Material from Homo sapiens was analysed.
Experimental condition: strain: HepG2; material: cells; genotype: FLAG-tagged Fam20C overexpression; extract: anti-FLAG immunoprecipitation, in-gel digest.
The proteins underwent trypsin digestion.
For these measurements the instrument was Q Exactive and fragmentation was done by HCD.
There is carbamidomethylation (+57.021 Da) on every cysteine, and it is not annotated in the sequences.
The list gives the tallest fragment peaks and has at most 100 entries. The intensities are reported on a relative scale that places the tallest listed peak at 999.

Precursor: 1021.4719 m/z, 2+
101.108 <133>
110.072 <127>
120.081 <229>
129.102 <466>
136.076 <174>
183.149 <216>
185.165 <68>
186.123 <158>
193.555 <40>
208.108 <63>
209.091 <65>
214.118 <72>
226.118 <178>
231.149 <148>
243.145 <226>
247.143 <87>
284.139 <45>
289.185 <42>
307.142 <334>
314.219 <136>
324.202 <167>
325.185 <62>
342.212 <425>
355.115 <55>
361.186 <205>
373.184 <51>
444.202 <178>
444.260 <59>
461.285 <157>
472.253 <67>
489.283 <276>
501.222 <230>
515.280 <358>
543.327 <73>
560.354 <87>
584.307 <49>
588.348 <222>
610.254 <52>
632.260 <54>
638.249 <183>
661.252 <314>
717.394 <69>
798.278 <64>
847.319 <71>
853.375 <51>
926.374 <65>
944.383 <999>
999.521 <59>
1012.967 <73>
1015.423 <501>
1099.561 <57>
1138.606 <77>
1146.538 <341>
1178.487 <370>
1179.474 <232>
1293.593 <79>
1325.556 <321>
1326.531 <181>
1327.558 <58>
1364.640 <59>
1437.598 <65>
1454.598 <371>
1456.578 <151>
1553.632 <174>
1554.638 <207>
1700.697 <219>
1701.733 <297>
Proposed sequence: KNVFVEFYAPWCGHCK
Estimated confidence: very strong, 99%
Modifications: only the fixed ones
Elemental formula: C95H132N24O23S2
Theoretical neutral mass: 2040.9339 Da
Mass error: -2.3 ppm
Bond coverage: 13 of 15
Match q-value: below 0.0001
From protein: Protein disulfide-isomerase (P4HB, P07237)
Stretches of unproven order: K1-N2, C15-K16
Ion assignments: y7 944.383, y8 1015.423, y1-18 129.102, b3 342.212, y11 1454.598, y9 1178.487, y2 307.142, y10 1325.556, y5 661.252, b4 489.283, y4 501.222, imm. F 120.081, b2 243.145, b5 588.348, int NVF 361.186, int PWCGH 638.249, y3 444.202, b2-17 226.118, imm. Y 136.076, b3-18 324.202, int NV-28 186.123, a4 461.285, a3 314.219, a1 101.108, imm. H 110.072, a5 560.354, int VF 247.143, precursor-17(2+) 1012.967, int NV 214.118, y6 847.319, b6 717.394, b4-17 472.253, int PWCGHC 798.278, b3-17 325.185, int CGH 355.115, int PW 284.139